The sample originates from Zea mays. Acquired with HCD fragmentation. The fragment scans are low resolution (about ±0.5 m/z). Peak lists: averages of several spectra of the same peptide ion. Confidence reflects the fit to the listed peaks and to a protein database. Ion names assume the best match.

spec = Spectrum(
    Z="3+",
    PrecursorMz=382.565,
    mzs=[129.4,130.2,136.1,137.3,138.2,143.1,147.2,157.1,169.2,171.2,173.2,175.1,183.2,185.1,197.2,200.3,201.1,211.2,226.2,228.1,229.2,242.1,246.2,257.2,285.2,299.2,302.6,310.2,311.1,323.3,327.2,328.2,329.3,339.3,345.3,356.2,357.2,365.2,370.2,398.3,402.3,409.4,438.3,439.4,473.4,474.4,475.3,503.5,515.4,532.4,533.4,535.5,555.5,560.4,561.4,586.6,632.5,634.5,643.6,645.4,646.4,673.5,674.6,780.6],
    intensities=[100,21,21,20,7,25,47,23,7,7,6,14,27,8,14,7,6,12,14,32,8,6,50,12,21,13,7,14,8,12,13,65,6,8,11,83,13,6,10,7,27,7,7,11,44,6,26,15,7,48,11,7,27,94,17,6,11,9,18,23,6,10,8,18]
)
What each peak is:
147.2  y1
246.2  y2
345.3  y3
173.2  y3^2+
402.3  y4
473.4  y5
586.6  y6
643.6  y7
285.2  b3
143.1  b3^2+
356.2  b4
503.5  b5
560.4  b6
673.5  b7
228.1  y2-H2O
197.2  b2-NH3
339.3  b4-NH3
257.2  a3
475.3  a5
357.2  b4 13C
474.4  y5 13C
561.4  b6 13C
Best hit: RGAAFGLAGVVK (prob. 99%)
Modified residues: none | Chemical formula: C52H88N16O13 | Explained intensity: 47% | Bonds covered: 9 of 11